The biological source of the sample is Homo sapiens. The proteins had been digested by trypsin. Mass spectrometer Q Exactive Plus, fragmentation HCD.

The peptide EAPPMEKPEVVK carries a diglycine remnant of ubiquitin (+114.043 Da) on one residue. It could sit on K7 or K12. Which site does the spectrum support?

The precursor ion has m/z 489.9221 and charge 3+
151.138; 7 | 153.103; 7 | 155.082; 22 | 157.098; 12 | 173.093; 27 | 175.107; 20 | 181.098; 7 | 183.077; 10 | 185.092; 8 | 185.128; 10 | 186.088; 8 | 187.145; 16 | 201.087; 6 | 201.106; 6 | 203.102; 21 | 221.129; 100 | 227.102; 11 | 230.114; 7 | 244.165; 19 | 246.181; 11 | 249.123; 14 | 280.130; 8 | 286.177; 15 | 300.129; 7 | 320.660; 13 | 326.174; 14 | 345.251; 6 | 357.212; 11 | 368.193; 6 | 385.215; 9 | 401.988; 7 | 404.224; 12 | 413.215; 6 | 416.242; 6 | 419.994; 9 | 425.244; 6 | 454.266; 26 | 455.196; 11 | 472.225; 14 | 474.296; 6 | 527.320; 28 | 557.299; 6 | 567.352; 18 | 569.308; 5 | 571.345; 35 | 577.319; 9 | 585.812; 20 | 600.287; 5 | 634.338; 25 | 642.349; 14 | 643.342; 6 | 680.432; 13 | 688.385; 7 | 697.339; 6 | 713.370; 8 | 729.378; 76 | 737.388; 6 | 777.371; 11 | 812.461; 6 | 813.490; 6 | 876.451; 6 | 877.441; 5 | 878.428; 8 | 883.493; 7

It sits on K7: EAPPMEK(+114.04)PEVVK. The site that agrees with y(2) at 246.181, y(5)^2 at 286.177 and y(5) at 571.345 is K7 and not K12.

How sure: 0.99
Peak identities: 571.35 -> y(5), 173.09 -> a(2), 634.34 -> y(10)^2, 585.81 -> y(9)^2, 286.18 -> y(5)^2, 246.18 -> y(2), 183.08 -> b(2)-H2O, 280.13 -> b(3)-H2O, 345.25 -> y(3), 201.09 -> b(2), 813.49 -> y(6), 474.30 -> y(4)